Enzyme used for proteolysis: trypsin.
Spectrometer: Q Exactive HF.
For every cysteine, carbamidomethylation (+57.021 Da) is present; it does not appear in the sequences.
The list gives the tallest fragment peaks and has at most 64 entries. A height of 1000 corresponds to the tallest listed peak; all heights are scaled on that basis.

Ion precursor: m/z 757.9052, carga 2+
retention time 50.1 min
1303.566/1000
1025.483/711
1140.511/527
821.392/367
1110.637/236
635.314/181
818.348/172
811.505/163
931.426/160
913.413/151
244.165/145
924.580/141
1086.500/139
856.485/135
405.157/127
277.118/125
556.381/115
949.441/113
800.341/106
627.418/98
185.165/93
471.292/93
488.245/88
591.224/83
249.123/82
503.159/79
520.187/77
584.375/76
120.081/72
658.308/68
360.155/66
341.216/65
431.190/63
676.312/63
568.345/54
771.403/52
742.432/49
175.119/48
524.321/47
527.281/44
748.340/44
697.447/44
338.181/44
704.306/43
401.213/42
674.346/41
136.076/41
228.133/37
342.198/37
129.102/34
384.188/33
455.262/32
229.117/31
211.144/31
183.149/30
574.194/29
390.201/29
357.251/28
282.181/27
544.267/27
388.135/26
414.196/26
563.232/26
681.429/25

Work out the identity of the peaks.
244.165	y_2 +PK
357.251	y_3 +L
471.292	y_4 +N
584.375	y_5 +I
697.447	y_6 +I
811.505	y_7 +N
924.580	y_8 +I
1110.637	y_10 +DA
405.157	b_3 +CPF
520.187	b_4 +D
591.224	b_5 +A
704.306	b_6 +I
818.348	b_7 +N
931.426	b_8 +I
129.102	y_1-H2O
800.341	b_7-H2O
913.413	b_8-H2O
676.312	a_6
341.216	int(INI)
360.155	int(PFD)
414.196	int(DAIN)
431.190	int(PFDA)
455.262	int(NIIN)
120.081	F immonium

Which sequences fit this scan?
CPFDAINIINLPK [99%]

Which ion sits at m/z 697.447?
Peak at m/z 697.447, assigned y_6: the last 6 residues (IINLPK), charge 1+.

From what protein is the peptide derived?
Uncharacterized protein (PPAR00522_LOCUS220, A0A7S0UMV4, Polytomella parva), residues 76 to 88; number of other genes with the same peptide: 1.

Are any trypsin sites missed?
No site was missed.